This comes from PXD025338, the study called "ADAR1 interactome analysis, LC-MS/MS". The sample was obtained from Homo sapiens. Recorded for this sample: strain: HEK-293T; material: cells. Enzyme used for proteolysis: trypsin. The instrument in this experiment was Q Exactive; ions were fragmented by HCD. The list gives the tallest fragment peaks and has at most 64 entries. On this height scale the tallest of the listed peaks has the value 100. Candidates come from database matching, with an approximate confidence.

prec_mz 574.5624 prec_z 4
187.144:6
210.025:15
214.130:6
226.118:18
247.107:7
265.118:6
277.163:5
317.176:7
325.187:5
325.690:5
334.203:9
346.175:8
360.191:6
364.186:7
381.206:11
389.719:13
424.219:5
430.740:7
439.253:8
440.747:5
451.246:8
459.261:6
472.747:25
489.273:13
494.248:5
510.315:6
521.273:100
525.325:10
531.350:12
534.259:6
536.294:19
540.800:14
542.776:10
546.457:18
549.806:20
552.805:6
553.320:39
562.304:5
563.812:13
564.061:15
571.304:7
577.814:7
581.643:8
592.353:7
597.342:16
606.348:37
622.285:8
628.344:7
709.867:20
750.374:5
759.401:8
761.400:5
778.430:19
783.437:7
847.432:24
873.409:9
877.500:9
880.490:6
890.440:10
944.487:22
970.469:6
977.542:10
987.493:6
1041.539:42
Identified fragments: y5+ = 622.285 | y6+ = 750.374 | y7+ = 847.432 | y7++ = 424.219 | y8+ = 944.487 | y8++ = 472.747 | y9+ = 1041.539 | y9++ = 521.273 | y10++ = 577.814 | y11++ = 628.344 | y12++ = 709.867 | y13++ = 759.401 | y15+++ = 581.643 | b2+ = 214.130 | b5+ = 553.320 | b5++ = 277.163 | b6++ = 325.690 | b7+ = 778.430 | b7++ = 389.719 | b8+ = 877.500 | b8++ = 439.253 | b10++ = 571.304 | b10+++ = 381.206 | y7-CH4SO+ = 783.437 | y8-CH4SO+ = 880.490 | y8-CH4SO++ = 440.747 | y9-CH4SO+ = 977.542 | y9-CH4SO++ = 489.273 | b5-NH3+ = 536.294 | b6-NH3++ = 317.176 | b7-NH3+ = 761.400 | b8-NH3++ = 430.740 | b10-H2O++ = 562.304 | a5+ = 525.325 | PQ internal = 226.118 | YT-H2O internal = 247.107 | YT internal = 265.118 | PQV internal = 325.187 | VYT-H2O internal = 346.175 | VYT internal = 364.186
Best candidate: GRPK(+43.01)APQVYTIPPPKEQM(+15.99)AK
Estimated confidence: highly likely, 85%
Not ruled out: n/a
Modifications: carbamylation on K4 and oxidation on M18
Molecular formula: C102H167N29O29S
Theoretical neutral mass: 2294.2205 Da
Precursor error: -0.0 ppm
Explained intensity: 67%
Bond coverage: 12 of 19
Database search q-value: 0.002
Neutral mass: 2294.220 Da